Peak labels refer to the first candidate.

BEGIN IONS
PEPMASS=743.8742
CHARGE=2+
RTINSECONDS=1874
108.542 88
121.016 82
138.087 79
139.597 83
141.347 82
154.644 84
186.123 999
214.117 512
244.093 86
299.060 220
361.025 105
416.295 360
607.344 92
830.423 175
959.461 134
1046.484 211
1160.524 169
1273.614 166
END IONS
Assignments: 416.295 [y3 +IRK], 830.423 [y7], 959.461 [y8 +E], 1046.484 [y9 +S], 1160.524 [y10 +N], 1273.614 [y11 +L], 214.117 [b2 +NV], 186.123 [a2]
Hits:
#1 NVLNSESPDDIRK | 0.90
Mods: none
Explained intensity: 73%
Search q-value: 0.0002
Source protein: Uncharacterized protein (NITMOv2_0369, A0A0K2G791)
Measured neutral mass: 1485.734 Da

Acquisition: The sample was prepared from Nitrospira moscoviensis. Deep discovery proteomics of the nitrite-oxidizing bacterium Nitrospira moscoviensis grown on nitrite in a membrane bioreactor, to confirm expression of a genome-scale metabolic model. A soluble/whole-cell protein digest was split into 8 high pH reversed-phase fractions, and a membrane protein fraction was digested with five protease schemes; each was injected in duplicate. The protease used was trypsin. The spectra were recorded on Q Exactive.